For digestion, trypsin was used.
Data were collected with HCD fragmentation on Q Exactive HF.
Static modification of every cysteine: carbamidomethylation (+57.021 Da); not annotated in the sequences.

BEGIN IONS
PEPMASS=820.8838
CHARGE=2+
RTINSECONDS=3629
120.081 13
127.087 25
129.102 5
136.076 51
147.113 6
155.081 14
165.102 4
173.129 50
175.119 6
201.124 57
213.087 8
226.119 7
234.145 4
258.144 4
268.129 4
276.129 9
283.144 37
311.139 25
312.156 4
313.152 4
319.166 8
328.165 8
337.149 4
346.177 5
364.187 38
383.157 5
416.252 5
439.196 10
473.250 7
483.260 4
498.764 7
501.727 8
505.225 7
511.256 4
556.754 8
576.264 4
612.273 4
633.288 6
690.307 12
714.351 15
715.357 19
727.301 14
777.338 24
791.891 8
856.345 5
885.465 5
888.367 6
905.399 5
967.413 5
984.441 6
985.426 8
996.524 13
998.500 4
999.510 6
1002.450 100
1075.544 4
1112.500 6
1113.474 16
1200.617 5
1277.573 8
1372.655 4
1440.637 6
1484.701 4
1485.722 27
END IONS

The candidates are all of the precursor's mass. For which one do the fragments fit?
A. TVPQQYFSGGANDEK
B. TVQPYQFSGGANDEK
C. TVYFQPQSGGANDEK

Final answer: C, TVYFQPQSGGANDEK. The b and y ions that match come to 8 for A, 8 for B and 14 for C.

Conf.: almost certain, 99%
Explained peaks: 147.113 is y1; 505.225 is y4; 576.264 is y5; 633.288 is y6; 690.307 is y7; 777.338 is y8; 905.399 is y9; 1002.450 is y10; 501.727 is y10 2+; 1277.573 is y12; 1440.637 is y13; 201.124 is b2; 364.187 is b3; 511.256 is b4; 129.102 is y1-H2O; 258.144 is y2-H2O; 888.367 is y9-NH3; 984.441 is y10-H2O; 985.426 is y10-NH3; 1112.500 is y11-H2O; 1113.474 is y11-NH3; 556.754 is y11-H2O 2+; 346.177 is b3-H2O; 173.129 is a2; 483.260 is a4; 226.119 is internal QP; 283.144 is internal YF-CO; 311.139 is internal YF; 313.152 is internal PQS; 439.196 is internal YFQ; 120.081 is F immonium; 136.076 is Y immonium